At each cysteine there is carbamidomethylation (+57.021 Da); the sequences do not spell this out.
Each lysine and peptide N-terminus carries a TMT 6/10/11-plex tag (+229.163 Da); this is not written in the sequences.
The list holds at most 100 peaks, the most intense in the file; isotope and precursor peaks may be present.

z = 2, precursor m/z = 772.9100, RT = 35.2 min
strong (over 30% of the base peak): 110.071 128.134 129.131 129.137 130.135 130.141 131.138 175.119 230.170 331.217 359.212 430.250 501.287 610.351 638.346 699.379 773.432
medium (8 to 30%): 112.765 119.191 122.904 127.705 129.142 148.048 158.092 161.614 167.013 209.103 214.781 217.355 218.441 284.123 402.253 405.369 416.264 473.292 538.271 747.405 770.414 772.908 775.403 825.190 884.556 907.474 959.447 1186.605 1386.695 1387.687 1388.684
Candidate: EAAHHAGPELQR (99%)
Modified residues: only the fixed ones | Share of listed intensity explained: 80% | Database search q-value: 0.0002 | Organism: Homo sapiens | Order taken from the database: G7-E9, L10-Q11
Fragment annotation:
175.119: y1
416.264: y3
699.379: y6
770.414: y7
907.474: y8
1186.605: y11
359.212: b1
430.250: b2
501.287: b3
638.346: b4
775.403: b5
158.092: y1-NH3
331.217: a1
402.253: a2
473.292: a3
610.351: a4
747.405: a5
772.908: precursor 2+
209.103: int. AH
284.123: int. GPE
110.071: immonium H
230.170: cleaved tag
128.134: reporter
129.131: reporter
129.137: reporter
129.142: reporter
130.135: reporter
130.141: reporter
131.138: reporter

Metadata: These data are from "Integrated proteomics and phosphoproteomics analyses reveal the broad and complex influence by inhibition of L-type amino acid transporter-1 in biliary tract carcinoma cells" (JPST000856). Sample organism: Homo sapiens. enzyme=trypsin. Note that the instrument was Q Exactive.